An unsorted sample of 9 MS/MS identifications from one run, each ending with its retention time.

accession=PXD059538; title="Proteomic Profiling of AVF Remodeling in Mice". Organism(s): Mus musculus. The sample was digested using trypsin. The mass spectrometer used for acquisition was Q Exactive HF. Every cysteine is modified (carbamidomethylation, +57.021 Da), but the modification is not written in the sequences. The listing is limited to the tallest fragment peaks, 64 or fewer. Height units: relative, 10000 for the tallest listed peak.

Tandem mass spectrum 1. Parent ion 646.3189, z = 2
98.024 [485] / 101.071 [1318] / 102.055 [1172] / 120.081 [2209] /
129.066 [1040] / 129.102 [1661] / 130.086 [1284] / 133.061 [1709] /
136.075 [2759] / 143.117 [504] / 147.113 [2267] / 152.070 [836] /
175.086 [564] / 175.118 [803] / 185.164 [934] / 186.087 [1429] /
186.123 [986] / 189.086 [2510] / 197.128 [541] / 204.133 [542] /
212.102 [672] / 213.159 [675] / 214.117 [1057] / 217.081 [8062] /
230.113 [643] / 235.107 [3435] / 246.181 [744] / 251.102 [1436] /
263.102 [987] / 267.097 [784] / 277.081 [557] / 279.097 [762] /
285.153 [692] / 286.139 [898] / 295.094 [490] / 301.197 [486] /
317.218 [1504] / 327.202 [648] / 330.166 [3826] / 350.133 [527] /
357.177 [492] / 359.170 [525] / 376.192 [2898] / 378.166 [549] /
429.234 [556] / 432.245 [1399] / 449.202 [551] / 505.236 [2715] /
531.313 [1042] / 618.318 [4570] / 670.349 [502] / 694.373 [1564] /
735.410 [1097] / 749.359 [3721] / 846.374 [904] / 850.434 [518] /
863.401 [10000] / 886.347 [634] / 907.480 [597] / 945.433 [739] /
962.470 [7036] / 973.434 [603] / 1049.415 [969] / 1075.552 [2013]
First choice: SEIVNMLEGSGR - 0.99
Labelled peaks:
98.024 [485] (unassigned) / 101.071 [1318] (unassigned) / 102.055 [1172] (Imm-E) / 120.081 [2209] (unassigned) /
129.066 [1040] (unassigned) / 129.102 [1661] (unassigned) / 130.086 [1284] (unassigned) / 133.061 [1709] (unassigned) /
136.075 [2759] (unassigned) / 143.117 [504] (unassigned) / 147.113 [2267] (unassigned) / 152.070 [836] (unassigned) /
175.086 [564] (unassigned) / 175.118 [803] (y1) / 185.164 [934] (internal-IV-28) / 186.087 [1429] (unassigned) /
186.123 [986] (internal-VN-28) / 189.086 [2510] (a2) / 197.128 [541] (unassigned) / 204.133 [542] (unassigned) /
212.102 [672] (unassigned) / 213.159 [675] (internal-IV) / 214.117 [1057] (internal-VN) / 217.081 [8062] (b2) /
230.113 [643] (unassigned) / 235.107 [3435] (unassigned) / 246.181 [744] (unassigned) / 251.102 [1436] (unassigned) /
263.102 [987] (unassigned) / 267.097 [784] (unassigned) / 277.081 [557] (unassigned) / 279.097 [762] (unassigned) /
285.153 [692] (unassigned) / 286.139 [898] (unassigned) / 295.094 [490] (unassigned) / 301.197 [486] (unassigned) /
317.218 [1504] (unassigned) / 327.202 [648] (internal-IVN) / 330.166 [3826] (b3) / 350.133 [527] (unassigned) /
357.177 [492] (unassigned) / 359.170 [525] (y4-17) / 376.192 [2898] (y4) / 378.166 [549] (unassigned) /
429.234 [556] (b4) / 432.245 [1399] (unassigned) / 449.202 [551] (unassigned) / 505.236 [2715] (y5) /
531.313 [1042] (unassigned) / 618.318 [4570] (y6) / 670.349 [502] (unassigned) / 694.373 [1564] (unassigned) /
735.410 [1097] (unassigned) / 749.359 [3721] (y7) / 846.374 [904] (y8-17) / 850.434 [518] (unassigned) /
863.401 [10000] (y8) / 886.347 [634] (unassigned) / 907.480 [597] (unassigned) / 945.433 [739] (unassigned) /
962.470 [7036] (y9) / 973.434 [603] (unassigned) / 1049.415 [969] (unassigned) / 1075.552 [2013] (y10)
Eluted at 99.9 min

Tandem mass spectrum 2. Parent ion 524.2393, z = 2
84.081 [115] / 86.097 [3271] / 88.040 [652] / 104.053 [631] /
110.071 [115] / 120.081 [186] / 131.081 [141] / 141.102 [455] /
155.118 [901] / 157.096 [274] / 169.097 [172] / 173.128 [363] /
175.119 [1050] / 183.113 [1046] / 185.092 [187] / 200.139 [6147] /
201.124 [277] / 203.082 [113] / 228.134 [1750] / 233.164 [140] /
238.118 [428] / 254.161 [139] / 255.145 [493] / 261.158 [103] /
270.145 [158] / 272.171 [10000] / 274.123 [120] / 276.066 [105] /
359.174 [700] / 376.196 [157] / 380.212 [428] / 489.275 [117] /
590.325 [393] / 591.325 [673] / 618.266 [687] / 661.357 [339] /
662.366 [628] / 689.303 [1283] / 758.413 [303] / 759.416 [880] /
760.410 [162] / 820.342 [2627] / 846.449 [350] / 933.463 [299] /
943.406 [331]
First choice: NIMAACDPR - 0.99
Labelled peaks:
84.081 [115] (unassigned) / 86.097 [3271] (Imm-L/I) / 88.040 [652] (Imm-D) / 104.053 [631] (Imm-M) /
110.071 [115] (unassigned) / 120.081 [186] (unassigned) / 131.081 [141] (unassigned) / 141.102 [455] (unassigned) /
155.118 [901] (unassigned) / 157.096 [274] (unassigned) / 169.097 [172] (unassigned) / 173.128 [363] (unassigned) /
175.119 [1050] (y1) / 183.113 [1046] (unassigned) / 185.092 [187] (unassigned) / 200.139 [6147] (a2) /
201.124 [277] (unassigned) / 203.082 [113] (unassigned) / 228.134 [1750] (b2) / 233.164 [140] (unassigned) /
238.118 [428] (unassigned) / 254.161 [139] (y2-18) / 255.145 [493] (y2-17) / 261.158 [103] (unassigned) /
270.145 [158] (unassigned) / 272.171 [10000] (y2) / 274.123 [120] (internal-MAA) / 276.066 [105] (internal-CD) /
359.174 [700] (b3) / 376.196 [157] (unassigned) / 380.212 [428] (unassigned) / 489.275 [117] (unassigned) /
590.325 [393] (unassigned) / 591.325 [673] (unassigned) / 618.266 [687] (y5) / 661.357 [339] (unassigned) /
662.366 [628] (unassigned) / 689.303 [1283] (y6) / 758.413 [303] (unassigned) / 759.416 [880] (unassigned) /
760.410 [162] (unassigned) / 820.342 [2627] (y7) / 846.449 [350] (unassigned) / 933.463 [299] (unassigned) /
943.406 [331] (unassigned)
Eluted at 45.1 min

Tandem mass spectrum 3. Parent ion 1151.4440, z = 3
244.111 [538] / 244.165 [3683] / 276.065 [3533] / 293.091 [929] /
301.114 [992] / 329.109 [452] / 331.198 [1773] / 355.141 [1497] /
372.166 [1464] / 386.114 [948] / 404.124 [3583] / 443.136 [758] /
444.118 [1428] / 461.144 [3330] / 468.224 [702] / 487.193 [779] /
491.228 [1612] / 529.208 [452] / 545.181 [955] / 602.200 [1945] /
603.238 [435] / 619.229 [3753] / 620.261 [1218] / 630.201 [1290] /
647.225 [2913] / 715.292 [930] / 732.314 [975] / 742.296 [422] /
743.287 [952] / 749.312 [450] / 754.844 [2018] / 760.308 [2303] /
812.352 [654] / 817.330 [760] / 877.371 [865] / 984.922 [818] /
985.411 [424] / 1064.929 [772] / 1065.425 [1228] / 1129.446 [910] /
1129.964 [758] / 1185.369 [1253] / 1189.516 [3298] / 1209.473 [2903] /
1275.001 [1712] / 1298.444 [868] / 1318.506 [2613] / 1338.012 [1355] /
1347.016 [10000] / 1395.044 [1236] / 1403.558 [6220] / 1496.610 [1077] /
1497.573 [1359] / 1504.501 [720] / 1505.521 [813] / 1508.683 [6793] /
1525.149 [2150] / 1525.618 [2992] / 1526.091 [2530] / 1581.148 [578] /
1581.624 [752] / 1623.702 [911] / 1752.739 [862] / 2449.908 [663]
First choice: CDQGWLGSMCECSEEDYRPSQQEECSPK - 0.99
Labelled peaks:
244.111 [538] (unassigned) / 244.165 [3683] (y2) / 276.065 [3533] (b2) / 293.091 [929] (unassigned) /
301.114 [992] (internal-DQG) / 329.109 [452] (unassigned) / 331.198 [1773] (y3) / 355.141 [1497] (unassigned) /
372.166 [1464] (internal-QGW) / 386.114 [948] (b3-18) / 404.124 [3583] (b3) / 443.136 [758] (b4-18) /
444.118 [1428] (b4-17) / 461.144 [3330] (b4) / 468.224 [702] (unassigned) / 487.193 [779] (internal-DQGW) /
491.228 [1612] (y4) / 529.208 [452] (unassigned) / 545.181 [955] (unassigned) / 602.200 [1945] (unassigned) /
603.238 [435] (y5-17) / 619.229 [3753] (a5) / 620.261 [1218] (unassigned) / 630.201 [1290] (b5-17) /
647.225 [2913] (b5) / 715.292 [930] (unassigned) / 732.314 [975] (a6) / 742.296 [422] (b6-18) /
743.287 [952] (b6-17) / 749.312 [450] (y6) / 754.844 [2018] (y12^2) / 760.308 [2303] (b6) /
812.352 [654] (y13^2) / 817.330 [760] (b7) / 877.371 [865] (y7) / 984.922 [818] (y16^2) /
985.411 [424] (unassigned) / 1064.929 [772] (y17^2) / 1065.425 [1228] (y17^2 13C) / 1129.446 [910] (y18^2) /
1129.964 [758] (unassigned) / 1185.369 [1253] (unassigned) / 1189.516 [3298] (y10) / 1209.473 [2903] (y19^2) /
1275.001 [1712] (y20^2) / 1298.444 [868] (unassigned) / 1318.506 [2613] (y21^2) / 1338.012 [1355] (y22-18^2) /
1347.016 [10000] (y22^2) / 1395.044 [1236] (y23-17^2) / 1403.558 [6220] (y23^2) / 1496.610 [1077] (y24^2) /
1497.573 [1359] (unassigned) / 1504.501 [720] (unassigned) / 1505.521 [813] (unassigned) / 1508.683 [6793] (y12) /
1525.149 [2150] (unassigned) / 1525.618 [2992] (unassigned) / 1526.091 [2530] (unassigned) / 1581.148 [578] (unassigned) /
1581.624 [752] (unassigned) / 1623.702 [911] (y13) / 1752.739 [862] (y14) / 2449.908 [663] (unassigned)
Eluted at 96.1 min

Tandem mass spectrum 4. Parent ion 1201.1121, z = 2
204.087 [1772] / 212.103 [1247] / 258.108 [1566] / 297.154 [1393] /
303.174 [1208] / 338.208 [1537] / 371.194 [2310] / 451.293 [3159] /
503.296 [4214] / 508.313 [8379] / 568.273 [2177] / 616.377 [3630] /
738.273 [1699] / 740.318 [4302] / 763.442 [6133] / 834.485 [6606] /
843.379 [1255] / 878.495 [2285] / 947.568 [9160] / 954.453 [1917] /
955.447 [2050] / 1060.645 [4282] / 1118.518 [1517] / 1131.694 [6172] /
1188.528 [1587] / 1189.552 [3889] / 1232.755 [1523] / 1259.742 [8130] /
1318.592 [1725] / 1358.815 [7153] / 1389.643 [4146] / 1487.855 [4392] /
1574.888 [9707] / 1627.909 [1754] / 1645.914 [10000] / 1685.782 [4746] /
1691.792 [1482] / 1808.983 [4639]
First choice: TMADSSYASEVQAILAFLSLQR - 0.99
Labelled peaks:
204.087 [1772] (unassigned) / 212.103 [1247] (unassigned) / 258.108 [1566] (unassigned) / 297.154 [1393] (unassigned) /
303.174 [1208] (y2) / 338.208 [1537] (unassigned) / 371.194 [2310] (unassigned) / 451.293 [3159] (unassigned) /
503.296 [4214] (y4) / 508.313 [8379] (unassigned) / 568.273 [2177] (unassigned) / 616.377 [3630] (y5) /
738.273 [1699] (b7-18) / 740.318 [4302] (unassigned) / 763.442 [6133] (y6) / 834.485 [6606] (y7) /
843.379 [1255] (unassigned) / 878.495 [2285] (unassigned) / 947.568 [9160] (y8) / 954.453 [1917] (unassigned) /
955.447 [2050] (unassigned) / 1060.645 [4282] (y9) / 1118.518 [1517] (unassigned) / 1131.694 [6172] (y10) /
1188.528 [1587] (unassigned) / 1189.552 [3889] (unassigned) / 1232.755 [1523] (unassigned) / 1259.742 [8130] (y11) /
1318.592 [1725] (unassigned) / 1358.815 [7153] (y12) / 1389.643 [4146] (unassigned) / 1487.855 [4392] (y13) /
1574.888 [9707] (y14) / 1627.909 [1754] (y15-18) / 1645.914 [10000] (y15) / 1685.782 [4746] (unassigned) /
1691.792 [1482] (unassigned) / 1808.983 [4639] (y16)
Eluted at 169.9 min

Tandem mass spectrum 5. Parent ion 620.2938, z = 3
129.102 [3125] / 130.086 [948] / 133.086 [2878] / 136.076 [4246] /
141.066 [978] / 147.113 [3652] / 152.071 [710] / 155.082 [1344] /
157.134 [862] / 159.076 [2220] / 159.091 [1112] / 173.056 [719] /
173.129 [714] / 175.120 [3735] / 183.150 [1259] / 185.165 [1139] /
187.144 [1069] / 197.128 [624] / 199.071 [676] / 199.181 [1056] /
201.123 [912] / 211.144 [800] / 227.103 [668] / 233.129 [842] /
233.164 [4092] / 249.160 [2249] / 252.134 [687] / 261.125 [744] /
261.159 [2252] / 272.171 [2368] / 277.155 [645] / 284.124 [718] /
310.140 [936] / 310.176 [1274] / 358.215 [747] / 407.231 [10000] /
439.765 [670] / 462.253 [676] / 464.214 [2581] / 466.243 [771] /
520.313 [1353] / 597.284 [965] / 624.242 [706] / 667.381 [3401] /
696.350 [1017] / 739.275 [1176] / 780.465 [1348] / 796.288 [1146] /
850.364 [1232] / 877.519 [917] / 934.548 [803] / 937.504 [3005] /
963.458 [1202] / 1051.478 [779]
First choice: GEPGPPDCDGPLFLPYK - 0.98
Labelled peaks:
129.102 [3125] (y1-18) / 130.086 [948] (y1-17) / 133.086 [2878] (unassigned) / 136.076 [4246] (Imm-Y) /
141.066 [978] (unassigned) / 147.113 [3652] (y1) / 152.071 [710] (unassigned) / 155.082 [1344] (unassigned) /
157.134 [862] (unassigned) / 159.076 [2220] (a2) / 159.091 [1112] (unassigned) / 173.056 [719] (unassigned) /
173.129 [714] (unassigned) / 175.120 [3735] (unassigned) / 183.150 [1259] (unassigned) / 185.165 [1139] (unassigned) /
187.144 [1069] (unassigned) / 197.128 [624] (unassigned) / 199.071 [676] (unassigned) / 199.181 [1056] (unassigned) /
201.123 [912] (unassigned) / 211.144 [800] (unassigned) / 227.103 [668] (unassigned) / 233.129 [842] (unassigned) /
233.164 [4092] (unassigned) / 249.160 [2249] (unassigned) / 252.134 [687] (internal-PGP) / 261.125 [744] (unassigned) /
261.159 [2252] (unassigned) / 272.171 [2368] (unassigned) / 277.155 [645] (unassigned) / 284.124 [718] (b3) /
310.140 [936] (internal-PPD) / 310.176 [1274] (y2) / 358.215 [747] (internal-PLF) / 407.231 [10000] (y3) /
439.765 [670] (unassigned) / 462.253 [676] (unassigned) / 464.214 [2581] (internal-PGPPD) / 466.243 [771] (unassigned) /
520.313 [1353] (y4) / 597.284 [965] (unassigned) / 624.242 [706] (internal-PGPPDC) / 667.381 [3401] (y5) /
696.350 [1017] (unassigned) / 739.275 [1176] (unassigned) / 780.465 [1348] (y6) / 796.288 [1146] (unassigned) /
850.364 [1232] (unassigned) / 877.519 [917] (y7) / 934.548 [803] (y8) / 937.504 [3005] (unassigned) /
963.458 [1202] (unassigned) / 1051.478 [779] (unassigned)
Eluted at 120.3 min

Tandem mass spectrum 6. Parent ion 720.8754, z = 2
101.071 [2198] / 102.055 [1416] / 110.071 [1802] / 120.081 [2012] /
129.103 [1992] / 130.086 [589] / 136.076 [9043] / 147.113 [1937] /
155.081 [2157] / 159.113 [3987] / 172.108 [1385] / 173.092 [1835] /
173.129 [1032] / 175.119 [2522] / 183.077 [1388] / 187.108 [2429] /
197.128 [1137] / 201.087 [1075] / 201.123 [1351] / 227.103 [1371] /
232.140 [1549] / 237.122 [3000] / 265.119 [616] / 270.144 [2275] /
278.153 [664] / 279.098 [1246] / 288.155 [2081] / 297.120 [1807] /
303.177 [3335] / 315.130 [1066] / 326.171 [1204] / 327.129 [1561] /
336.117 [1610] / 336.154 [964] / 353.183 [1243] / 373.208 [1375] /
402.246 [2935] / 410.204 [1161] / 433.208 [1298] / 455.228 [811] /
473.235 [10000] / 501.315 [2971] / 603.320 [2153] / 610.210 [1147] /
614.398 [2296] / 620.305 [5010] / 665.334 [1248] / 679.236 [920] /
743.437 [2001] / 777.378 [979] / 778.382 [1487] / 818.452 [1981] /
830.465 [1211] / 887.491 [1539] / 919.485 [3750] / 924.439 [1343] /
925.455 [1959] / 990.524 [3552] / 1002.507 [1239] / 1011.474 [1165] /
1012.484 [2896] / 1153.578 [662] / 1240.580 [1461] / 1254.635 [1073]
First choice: SVTYATVVFPGGDK - 0.99
Labelled peaks:
101.071 [2198] (unassigned) / 102.055 [1416] (unassigned) / 110.071 [1802] (unassigned) / 120.081 [2012] (Imm-F) /
129.103 [1992] (y1-18) / 130.086 [589] (y1-17) / 136.076 [9043] (Imm-Y) / 147.113 [1937] (y1) /
155.081 [2157] (internal-PG) / 159.113 [3987] (a2) / 172.108 [1385] (unassigned) / 173.092 [1835] (internal-AT) /
173.129 [1032] (internal-VT-28) / 175.119 [2522] (unassigned) / 183.077 [1388] (unassigned) / 187.108 [2429] (b2) /
197.128 [1137] (unassigned) / 201.087 [1075] (unassigned) / 201.123 [1351] (internal-VT) / 227.103 [1371] (unassigned) /
232.140 [1549] (unassigned) / 237.122 [3000] (internal-TY-28) / 265.119 [616] (internal-TY) / 270.144 [2275] (b3-18) /
278.153 [664] (unassigned) / 279.098 [1246] (unassigned) / 288.155 [2081] (b3) / 297.120 [1807] (unassigned) /
303.177 [3335] (unassigned) / 315.130 [1066] (unassigned) / 326.171 [1204] (unassigned) / 327.129 [1561] (internal-PGGD) /
336.117 [1610] (unassigned) / 336.154 [964] (internal-TYA) / 353.183 [1243] (unassigned) / 373.208 [1375] (unassigned) /
402.246 [2935] (unassigned) / 410.204 [1161] (unassigned) / 433.208 [1298] (b4-18) / 455.228 [811] (y5-18) /
473.235 [10000] (y5) / 501.315 [2971] (unassigned) / 603.320 [2153] (unassigned) / 610.210 [1147] (unassigned) /
614.398 [2296] (unassigned) / 620.305 [5010] (y6) / 665.334 [1248] (unassigned) / 679.236 [920] (unassigned) /
743.437 [2001] (unassigned) / 777.378 [979] (unassigned) / 778.382 [1487] (unassigned) / 818.452 [1981] (unassigned) /
830.465 [1211] (unassigned) / 887.491 [1539] (unassigned) / 919.485 [3750] (y9) / 924.439 [1343] (unassigned) /
925.455 [1959] (unassigned) / 990.524 [3552] (y10) / 1002.507 [1239] (unassigned) / 1011.474 [1165] (unassigned) /
1012.484 [2896] (unassigned) / 1153.578 [662] (y11) / 1240.580 [1461] (unassigned) / 1254.635 [1073] (y12)
Apparently also in the isolation window: QADLSFSSPVEMK, charge 2, m/z 719.85; its peaks: 278.153: y2 | 315.130: b3 | 603.320: y5 | 777.378: y7 | 1011.474: y9
Eluted at 98.9 min

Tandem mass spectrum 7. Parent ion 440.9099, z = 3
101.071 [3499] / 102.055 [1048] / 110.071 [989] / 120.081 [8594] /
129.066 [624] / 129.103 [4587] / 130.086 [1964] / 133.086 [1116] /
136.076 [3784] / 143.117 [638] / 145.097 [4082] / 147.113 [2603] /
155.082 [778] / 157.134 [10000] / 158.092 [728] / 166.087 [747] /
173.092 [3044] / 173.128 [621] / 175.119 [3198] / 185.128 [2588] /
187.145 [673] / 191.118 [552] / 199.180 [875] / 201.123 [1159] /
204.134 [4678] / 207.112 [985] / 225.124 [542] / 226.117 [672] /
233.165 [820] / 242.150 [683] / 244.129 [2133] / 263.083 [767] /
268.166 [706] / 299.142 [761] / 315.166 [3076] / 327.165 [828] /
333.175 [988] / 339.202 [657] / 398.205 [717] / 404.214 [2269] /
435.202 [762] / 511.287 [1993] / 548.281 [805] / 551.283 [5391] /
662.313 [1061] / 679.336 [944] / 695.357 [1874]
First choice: AITAATLQFAEGK - 0.99
Labelled peaks:
101.071 [3499] (Imm-Q) / 102.055 [1048] (Imm-E) / 110.071 [989] (unassigned) / 120.081 [8594] (Imm-F) /
129.066 [624] (unassigned) / 129.103 [4587] (y1-18) / 130.086 [1964] (y1-17) / 133.086 [1116] (unassigned) /
136.076 [3784] (unassigned) / 143.117 [638] (unassigned) / 145.097 [4082] (internal-TA-28) / 147.113 [2603] (y1) /
155.082 [778] (internal-TA-18) / 157.134 [10000] (a2) / 158.092 [728] (unassigned) / 166.087 [747] (unassigned) /
173.092 [3044] (internal-TA) / 173.128 [621] (unassigned) / 175.119 [3198] (unassigned) / 185.128 [2588] (b2) /
187.145 [673] (unassigned) / 191.118 [552] (unassigned) / 199.180 [875] (unassigned) / 201.123 [1159] (unassigned) /
204.134 [4678] (y2) / 207.112 [985] (unassigned) / 225.124 [542] (unassigned) / 226.117 [672] (internal-TAA-18) /
233.165 [820] (unassigned) / 242.150 [683] (internal-LQ) / 244.129 [2133] (internal-TAA) / 263.083 [767] (unassigned) /
268.166 [706] (b3-18) / 299.142 [761] (unassigned) / 315.166 [3076] (y3-18) / 327.165 [828] (unassigned) /
333.175 [988] (y3) / 339.202 [657] (b4-18) / 398.205 [717] (unassigned) / 404.214 [2269] (y4) /
435.202 [762] (unassigned) / 511.287 [1993] (b6-18) / 548.281 [805] (unassigned) / 551.283 [5391] (y5) /
662.313 [1061] (y6-17) / 679.336 [944] (y6) / 695.357 [1874] (unassigned)
Eluted at 95.4 min

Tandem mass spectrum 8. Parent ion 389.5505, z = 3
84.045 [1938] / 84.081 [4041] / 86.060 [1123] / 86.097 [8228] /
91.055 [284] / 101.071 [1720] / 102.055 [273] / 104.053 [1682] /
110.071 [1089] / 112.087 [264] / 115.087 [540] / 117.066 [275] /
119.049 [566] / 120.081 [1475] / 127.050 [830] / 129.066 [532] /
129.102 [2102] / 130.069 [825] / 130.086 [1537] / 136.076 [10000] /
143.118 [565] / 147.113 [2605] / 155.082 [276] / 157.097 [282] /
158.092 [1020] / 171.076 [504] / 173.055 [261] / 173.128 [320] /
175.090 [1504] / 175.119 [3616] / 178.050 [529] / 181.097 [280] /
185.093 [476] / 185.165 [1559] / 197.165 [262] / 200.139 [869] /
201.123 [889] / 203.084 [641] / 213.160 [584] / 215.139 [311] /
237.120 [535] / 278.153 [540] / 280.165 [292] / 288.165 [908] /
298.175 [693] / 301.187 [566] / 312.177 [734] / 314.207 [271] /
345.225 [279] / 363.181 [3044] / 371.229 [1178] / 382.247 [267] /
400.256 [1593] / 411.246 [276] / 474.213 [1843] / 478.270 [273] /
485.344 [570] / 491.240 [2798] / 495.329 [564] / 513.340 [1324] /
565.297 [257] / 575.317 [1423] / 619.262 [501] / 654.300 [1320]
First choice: KATVLYQGMR - 0.99
Labelled peaks:
84.045 [1938] (Imm-Q-17) / 84.081 [4041] (Imm-K-17) / 86.060 [1123] (unassigned) / 86.097 [8228] (Imm-L/I) /
91.055 [284] (unassigned) / 101.071 [1720] (Imm-Q) / 102.055 [273] (unassigned) / 104.053 [1682] (Imm-M) /
110.071 [1089] (unassigned) / 112.087 [264] (Imm-R-17) / 115.087 [540] (unassigned) / 117.066 [275] (unassigned) /
119.049 [566] (unassigned) / 120.081 [1475] (unassigned) / 127.050 [830] (unassigned) / 129.066 [532] (unassigned) /
129.102 [2102] (unassigned) / 130.069 [825] (unassigned) / 130.086 [1537] (unassigned) / 136.076 [10000] (Imm-Y) /
143.118 [565] (unassigned) / 147.113 [2605] (unassigned) / 155.082 [276] (unassigned) / 157.097 [282] (unassigned) /
158.092 [1020] (y1-17) / 171.076 [504] (unassigned) / 173.055 [261] (unassigned) / 173.128 [320] (internal-TV-28) /
175.090 [1504] (unassigned) / 175.119 [3616] (y1) / 178.050 [529] (unassigned) / 181.097 [280] (unassigned) /
185.093 [476] (unassigned) / 185.165 [1559] (internal-VL-28) / 197.165 [262] (unassigned) / 200.139 [869] (b2) /
201.123 [889] (internal-TV) / 203.084 [641] (unassigned) / 213.160 [584] (internal-VL) / 215.139 [311] (unassigned) /
237.120 [535] (unassigned) / 278.153 [540] (unassigned) / 280.165 [292] (unassigned) / 288.165 [908] (unassigned) /
298.175 [693] (unassigned) / 301.187 [566] (b3) / 312.177 [734] (unassigned) / 314.207 [271] (internal-TVL) /
345.225 [279] (unassigned) / 363.181 [3044] (y3) / 371.229 [1178] (unassigned) / 382.247 [267] (b4-18) /
400.256 [1593] (b4) / 411.246 [276] (unassigned) / 474.213 [1843] (y4-17) / 478.270 [273] (unassigned) /
485.344 [570] (a5) / 491.240 [2798] (y4) / 495.329 [564] (b5-18) / 513.340 [1324] (b5) /
565.297 [257] (unassigned) / 575.317 [1423] (unassigned) / 619.262 [501] (unassigned) / 654.300 [1320] (y5)
Eluted at 48.6 min

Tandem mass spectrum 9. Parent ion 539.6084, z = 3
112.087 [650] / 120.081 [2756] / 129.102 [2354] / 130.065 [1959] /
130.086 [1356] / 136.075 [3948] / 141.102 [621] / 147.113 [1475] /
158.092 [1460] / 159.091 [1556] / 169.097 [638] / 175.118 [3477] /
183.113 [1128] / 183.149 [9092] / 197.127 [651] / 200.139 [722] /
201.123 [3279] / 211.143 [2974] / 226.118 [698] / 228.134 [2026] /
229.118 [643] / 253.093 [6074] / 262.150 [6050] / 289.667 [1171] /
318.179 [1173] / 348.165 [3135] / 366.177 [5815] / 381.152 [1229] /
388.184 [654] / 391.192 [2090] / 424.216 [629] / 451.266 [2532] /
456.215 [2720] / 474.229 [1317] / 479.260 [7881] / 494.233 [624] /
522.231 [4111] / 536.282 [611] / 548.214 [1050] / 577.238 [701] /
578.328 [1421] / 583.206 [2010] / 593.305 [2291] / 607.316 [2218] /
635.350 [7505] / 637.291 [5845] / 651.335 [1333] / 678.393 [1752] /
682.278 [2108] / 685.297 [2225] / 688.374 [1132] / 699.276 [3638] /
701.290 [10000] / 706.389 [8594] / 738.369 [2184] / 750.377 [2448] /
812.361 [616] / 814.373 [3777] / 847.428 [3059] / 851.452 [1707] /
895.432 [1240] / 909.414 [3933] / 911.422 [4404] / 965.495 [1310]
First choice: HDLLVGAPLYM(+15.99)ESR - 0.99
Labelled peaks:
112.087 [650] (Imm-R-17) / 120.081 [2756] (unassigned) / 129.102 [2354] (unassigned) / 130.065 [1959] (unassigned) /
130.086 [1356] (unassigned) / 136.075 [3948] (Imm-Y) / 141.102 [621] (internal-AP-28) / 147.113 [1475] (unassigned) /
158.092 [1460] (y1-17) / 159.091 [1556] (unassigned) / 169.097 [638] (internal-AP) / 175.118 [3477] (y1) /
183.113 [1128] (unassigned) / 183.149 [9092] (internal-PL-28) / 197.127 [651] (unassigned) / 200.139 [722] (unassigned) /
201.123 [3279] (internal-DL-28) / 211.143 [2974] (internal-PL) / 226.118 [698] (internal-GAP) / 228.134 [2026] (internal-VGA) /
229.118 [643] (internal-DL) / 253.093 [6074] (b2) / 262.150 [6050] (y2) / 289.667 [1171] (b5^2) /
318.179 [1173] (b6^2) / 348.165 [3135] (b3-18) / 366.177 [5815] (b3) / 381.152 [1229] (unassigned) /
388.184 [654] (unassigned) / 391.192 [2090] (y3) / 424.216 [629] (y7-64^2) / 451.266 [2532] (a4) /
456.215 [2720] (y7^2) / 474.229 [1317] (y4-64) / 479.260 [7881] (b4) / 494.233 [624] (unassigned) /
522.231 [4111] (unassigned) / 536.282 [611] (unassigned) / 548.214 [1050] (unassigned) / 577.238 [701] (unassigned) /
578.328 [1421] (b5) / 583.206 [2010] (unassigned) / 593.305 [2291] (unassigned) / 607.316 [2218] (unassigned) /
635.350 [7505] (b6) / 637.291 [5845] (y5-64) / 651.335 [1333] (unassigned) / 678.393 [1752] (a7) /
682.278 [2108] (unassigned) / 685.297 [2225] (unassigned) / 688.374 [1132] (b7-18) / 699.276 [3638] (unassigned) /
701.290 [10000] (y5) / 706.389 [8594] (b7) / 738.369 [2184] (unassigned) / 750.377 [2448] (y6-64) /
812.361 [616] (unassigned) / 814.373 [3777] (y6) / 847.428 [3059] (y7-64) / 851.452 [1707] (unassigned) /
895.432 [1240] (unassigned) / 909.414 [3933] (unassigned) / 911.422 [4404] (y7) / 965.495 [1310] (unassigned)
Eluted at 109.6 min